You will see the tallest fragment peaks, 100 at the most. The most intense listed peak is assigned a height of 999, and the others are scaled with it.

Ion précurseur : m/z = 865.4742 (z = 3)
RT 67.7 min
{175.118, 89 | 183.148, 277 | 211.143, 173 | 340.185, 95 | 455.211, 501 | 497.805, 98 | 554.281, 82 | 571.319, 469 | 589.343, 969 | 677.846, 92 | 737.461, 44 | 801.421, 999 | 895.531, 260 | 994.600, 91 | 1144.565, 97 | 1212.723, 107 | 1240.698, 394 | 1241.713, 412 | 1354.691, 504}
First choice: VSLRAPLTGVM(ox)VPIEDVPDPVFAR - 90%
Modifications: oxidation on M11
Formula: C117H192N30O34S
Calculated mass: 2593.3938 Da
Precursor error: +2.7 ppm
Share of listed intensity explained: 91%
Bond coverage: 9 of 23
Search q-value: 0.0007
Measured neutral mass: 2593.401 Da
Order not shown by the fragments: V1-L7, T8-G9, P13-I14, E15-V17, P18-D19, P20-A23
Annotation:
ion	m/z
y7	801.421
y5	589.343
y12	1354.691
internal PIED	455.211
b11^2	571.319
b12	1240.698
internal PL-CO	183.148
b9	895.531
internal PL	211.143
b10^2	497.805
y10	1144.565
internal PIE	340.185
y12^2	677.846
b10	994.600
y1	175.118
internal PIEDV	554.281
b7	737.461

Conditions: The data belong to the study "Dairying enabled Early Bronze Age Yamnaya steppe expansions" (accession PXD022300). Ancient dental calculus from individuals of the western Eurasian steppe, from the Eneolithic to the Late Bronze Age, was analysed by shotgun palaeoproteomics. The aim was to detect dietary milk proteins and their animal source, and to test whether dairying began at the start of the Early Bronze Age. Each run is one individual's calculus extract. Experimental condition: organism: Homo sapiens; material: dental calculus (ancient). The digest was prepared with trypsin. Instrument used: Q Exactive HF.